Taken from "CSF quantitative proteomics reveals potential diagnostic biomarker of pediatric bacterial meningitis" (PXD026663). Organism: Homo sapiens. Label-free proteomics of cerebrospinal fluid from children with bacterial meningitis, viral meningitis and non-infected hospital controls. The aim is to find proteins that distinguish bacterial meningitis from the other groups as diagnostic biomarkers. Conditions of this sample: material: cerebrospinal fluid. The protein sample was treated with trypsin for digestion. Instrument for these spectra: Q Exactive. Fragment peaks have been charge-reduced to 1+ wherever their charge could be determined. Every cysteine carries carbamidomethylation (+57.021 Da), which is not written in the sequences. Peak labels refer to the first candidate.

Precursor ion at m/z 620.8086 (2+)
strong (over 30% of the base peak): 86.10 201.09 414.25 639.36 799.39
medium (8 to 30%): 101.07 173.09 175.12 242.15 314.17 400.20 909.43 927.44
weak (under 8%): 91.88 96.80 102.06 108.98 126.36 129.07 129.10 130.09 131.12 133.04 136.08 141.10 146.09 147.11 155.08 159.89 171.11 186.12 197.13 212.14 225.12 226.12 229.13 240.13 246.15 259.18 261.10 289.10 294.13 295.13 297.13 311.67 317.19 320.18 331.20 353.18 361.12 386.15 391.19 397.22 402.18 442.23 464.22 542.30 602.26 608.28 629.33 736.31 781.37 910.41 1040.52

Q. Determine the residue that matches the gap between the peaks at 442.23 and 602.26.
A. gap=160.03; residue=cysteine (C) with carbamidomethylation; residue mass=160.03

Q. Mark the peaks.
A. {"86.10": "imm(L/I)", "101.07": "imm(Q)", "102.06": "imm(E)", "133.04": "imm(C(cam))", "173.09": "a_2", "175.12": "y_1", "201.09": "b_2", "226.12": "int. PQ", "229.13": "y_2-NH3", "240.13": "int. PAA", "242.15": "int. LQ", "246.15": "y_2", "261.10": "int. QC-CO", "289.10": "int. QC", "311.67": "y_6-NH3++", "314.17": "b_3", "317.19": "y_3", "320.18": "y_6++", "386.15": "int. QCP", "397.22": "y_4-NH3", "400.20": "y_7++", "402.18": "int. LQC", "414.25": "y_4", "442.23": "b_4", "464.22": "y_8++", "542.30": "y_5", "602.26": "b_5", "639.36": "y_6", "799.39": "y_7", "910.41": "y_8-NH3", "927.44": "y_8", "1040.52": "y_9"}

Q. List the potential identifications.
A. AELQCPQPAAR
P(correct): 99%
Competing matches: none

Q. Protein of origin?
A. Complement C3 (C3, P01024), residues 658 to 668.